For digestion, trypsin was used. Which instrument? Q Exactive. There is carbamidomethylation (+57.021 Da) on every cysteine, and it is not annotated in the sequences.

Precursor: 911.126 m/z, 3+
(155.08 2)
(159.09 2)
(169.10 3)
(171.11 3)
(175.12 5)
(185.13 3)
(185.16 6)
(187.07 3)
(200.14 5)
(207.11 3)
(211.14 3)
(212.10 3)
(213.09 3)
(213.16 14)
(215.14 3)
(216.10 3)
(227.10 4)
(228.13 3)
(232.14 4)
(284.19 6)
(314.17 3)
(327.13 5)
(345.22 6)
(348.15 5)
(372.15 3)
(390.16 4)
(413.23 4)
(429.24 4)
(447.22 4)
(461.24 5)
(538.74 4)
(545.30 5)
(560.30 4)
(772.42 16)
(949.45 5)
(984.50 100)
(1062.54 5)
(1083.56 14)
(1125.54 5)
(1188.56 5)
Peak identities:
ion	m/z
internal LG	171.11
y1+	175.12
internal LA	185.13
a2+	185.16
internal QV-CO	200.14
internal PD	213.09
b2+	213.16
internal SQ	216.10
internal PE	227.10
internal QV	228.13
y2+	232.14
b3+	284.19
internal PDN	327.13
y3+	345.22
internal AEF	348.15
internal QDQ	372.15
internal PEY	390.16
b4+	413.23
internal LAEF	461.24
y5+	545.30
b5+	560.30
y7+	772.42
b8+	949.45
y9+	984.50
b9+	1062.54
y10+	1083.56
Candidate peptides:
1. VLAEFPEYLSQDQQVPDNLAELGR (confidence 99%)
Modifications: none
Bonds covered: 13 of 23
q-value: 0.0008
Measured neutral mass: 2730.356 Da